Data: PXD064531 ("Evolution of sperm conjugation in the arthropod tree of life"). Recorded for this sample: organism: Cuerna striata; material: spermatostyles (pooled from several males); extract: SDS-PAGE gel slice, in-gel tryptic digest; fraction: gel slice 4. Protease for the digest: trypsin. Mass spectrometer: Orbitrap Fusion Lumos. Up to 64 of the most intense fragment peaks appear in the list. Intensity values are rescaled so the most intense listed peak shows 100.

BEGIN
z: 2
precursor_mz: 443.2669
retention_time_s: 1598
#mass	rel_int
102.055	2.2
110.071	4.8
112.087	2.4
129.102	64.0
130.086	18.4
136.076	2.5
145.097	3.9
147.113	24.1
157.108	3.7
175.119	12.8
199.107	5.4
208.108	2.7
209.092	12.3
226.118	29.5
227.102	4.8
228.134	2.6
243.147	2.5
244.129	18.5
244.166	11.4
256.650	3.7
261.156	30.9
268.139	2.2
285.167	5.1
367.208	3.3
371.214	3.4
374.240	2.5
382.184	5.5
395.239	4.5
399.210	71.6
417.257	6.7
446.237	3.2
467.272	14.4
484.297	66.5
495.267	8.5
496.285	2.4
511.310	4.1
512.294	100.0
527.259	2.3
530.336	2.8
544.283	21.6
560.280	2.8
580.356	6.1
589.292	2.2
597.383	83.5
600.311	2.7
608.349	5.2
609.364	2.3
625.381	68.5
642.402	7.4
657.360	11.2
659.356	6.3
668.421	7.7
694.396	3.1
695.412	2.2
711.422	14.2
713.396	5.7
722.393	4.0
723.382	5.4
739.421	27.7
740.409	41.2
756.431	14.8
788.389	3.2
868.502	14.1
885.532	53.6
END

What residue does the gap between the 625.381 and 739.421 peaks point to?
Subtraction gives 114.040, which matches the residue mass of asparagine (N) (114.043).

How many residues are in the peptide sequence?
Its length is 7 residues.

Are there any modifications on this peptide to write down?
No, nothing to report.

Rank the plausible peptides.
RQNLINK
Estimated probability: 0.99

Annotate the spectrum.
147.113 -> y1, 261.156 -> y2, 374.240 -> y3, 244.166 -> y4^2+, 285.167 -> b2, 399.210 -> b3, 512.294 -> b4, 256.650 -> b4^2+, 625.381 -> b5, 739.421 -> b6, 129.102 -> y1-H2O, 130.086 -> y1-NH3, 243.147 -> y2-H2O, 244.129 -> y2-NH3, 268.139 -> b2-NH3, 382.184 -> b3-NH3, 495.267 -> b4-NH3, 608.349 -> b5-NH3, 722.393 -> b6-NH3, 371.214 -> a3, 484.297 -> a4, 597.383 -> a5, 711.422 -> a6, 228.134 -> int NL, 112.087 -> immonium R-NH3

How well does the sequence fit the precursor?
theoretical_mz=443.2669; error=+0.1 ppm.

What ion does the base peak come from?
At m/z 512.294 the ion is b4, which denotes the first 4 residues (RQNL), charge 1+.

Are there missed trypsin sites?
1 left uncut: after R1.